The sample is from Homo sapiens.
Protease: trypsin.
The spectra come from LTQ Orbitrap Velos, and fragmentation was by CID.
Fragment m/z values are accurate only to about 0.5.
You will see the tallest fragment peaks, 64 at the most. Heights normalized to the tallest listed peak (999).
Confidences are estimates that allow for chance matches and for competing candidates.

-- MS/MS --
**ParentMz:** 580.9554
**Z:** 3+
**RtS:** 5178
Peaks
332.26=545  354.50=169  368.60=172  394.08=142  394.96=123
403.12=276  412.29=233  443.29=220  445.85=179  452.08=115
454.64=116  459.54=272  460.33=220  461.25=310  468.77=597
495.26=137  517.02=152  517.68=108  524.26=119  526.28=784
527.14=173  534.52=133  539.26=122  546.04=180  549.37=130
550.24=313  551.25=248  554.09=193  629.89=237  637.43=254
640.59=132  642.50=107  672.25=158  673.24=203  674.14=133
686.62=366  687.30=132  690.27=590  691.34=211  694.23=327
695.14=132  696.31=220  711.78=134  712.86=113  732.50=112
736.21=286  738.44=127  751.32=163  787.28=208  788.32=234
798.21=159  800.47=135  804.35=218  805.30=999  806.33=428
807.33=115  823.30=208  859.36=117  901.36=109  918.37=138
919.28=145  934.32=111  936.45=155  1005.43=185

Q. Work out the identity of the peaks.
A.
m/z 332.26: y2 +FR[Label:13C(6)15N(4)]
m/z 461.25: y3 +E
m/z 690.27: y5 +QT
m/z 805.30: y6 +D
m/z 918.37: y7 +I
m/z 1005.43: y8 +S
m/z 738.44: y11²⁺ +HFW
m/z 550.24: b4
m/z 736.21: b5 +W
m/z 368.60: b5²⁺
m/z 823.30: b6 +S
m/z 412.29: b6²⁺
m/z 936.45: b7 +I
m/z 468.77: b7²⁺
m/z 526.28: b8²⁺ +D
m/z 672.25: y5-H2O
m/z 673.24: y5-NH3
m/z 403.12: b3 or y6²⁺
m/z 691.34: y5 M+1
m/z 806.33: y6 M+1

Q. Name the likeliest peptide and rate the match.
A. K[Label:13C(6)15N(2)]EHFWSIDQTEFR[Label:13C(6)15N(4)]
Certainty: firm
Also possible: nothing close

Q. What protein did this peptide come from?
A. Myoferlin (MYOF, Q9NZM1), residues 1866 to 1878.

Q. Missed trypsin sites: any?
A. There are none.

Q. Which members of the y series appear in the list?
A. y2, y3, y5, y6, y7, y8 and y11.